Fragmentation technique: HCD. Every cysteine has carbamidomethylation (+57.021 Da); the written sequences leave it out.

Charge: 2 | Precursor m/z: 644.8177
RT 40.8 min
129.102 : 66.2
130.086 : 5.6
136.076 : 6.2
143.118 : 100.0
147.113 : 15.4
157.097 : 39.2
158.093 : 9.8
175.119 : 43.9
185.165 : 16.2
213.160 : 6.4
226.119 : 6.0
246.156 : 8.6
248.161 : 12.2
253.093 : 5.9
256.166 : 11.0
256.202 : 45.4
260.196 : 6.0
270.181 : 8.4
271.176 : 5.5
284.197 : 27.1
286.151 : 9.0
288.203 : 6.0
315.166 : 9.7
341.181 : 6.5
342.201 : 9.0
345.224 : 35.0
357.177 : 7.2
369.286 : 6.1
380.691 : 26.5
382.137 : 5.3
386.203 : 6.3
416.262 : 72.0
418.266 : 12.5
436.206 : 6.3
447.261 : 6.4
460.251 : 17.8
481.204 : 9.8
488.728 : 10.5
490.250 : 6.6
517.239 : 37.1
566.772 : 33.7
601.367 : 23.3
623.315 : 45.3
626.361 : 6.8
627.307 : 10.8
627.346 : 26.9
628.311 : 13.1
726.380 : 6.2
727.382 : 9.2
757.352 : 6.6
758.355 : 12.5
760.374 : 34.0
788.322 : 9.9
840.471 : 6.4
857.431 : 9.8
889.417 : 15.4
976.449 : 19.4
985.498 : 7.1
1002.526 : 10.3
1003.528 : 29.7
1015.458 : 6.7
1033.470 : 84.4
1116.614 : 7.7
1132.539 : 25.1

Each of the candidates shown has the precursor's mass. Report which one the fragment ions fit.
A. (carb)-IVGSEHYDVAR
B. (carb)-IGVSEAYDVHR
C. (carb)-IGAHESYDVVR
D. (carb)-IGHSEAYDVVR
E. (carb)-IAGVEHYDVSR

A, sequence (carb)-IVGSEHYDVAR. b and y ion matches: 16 for A, 9 for B, 5 for C, 5 for D and 4 for E.

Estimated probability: 99%
Annotation:
129.10,a_1
136.08,immonium Y
157.10,b_1
158.09,y_1-NH3
175.12,y_1
246.16,y_2
256.17,b_2
345.22,y_3
380.69,y_6(2+)
436.21,y_7-H2O(2+)
460.25,y_4
488.73,y_8(2+)
517.24,y_9(2+)
566.77,y_10(2+)
623.32,y_5
760.37,y_6
889.42,y_7
976.45,y_8
1015.46,y_9-H2O
1033.47,y_9
1132.54,y_10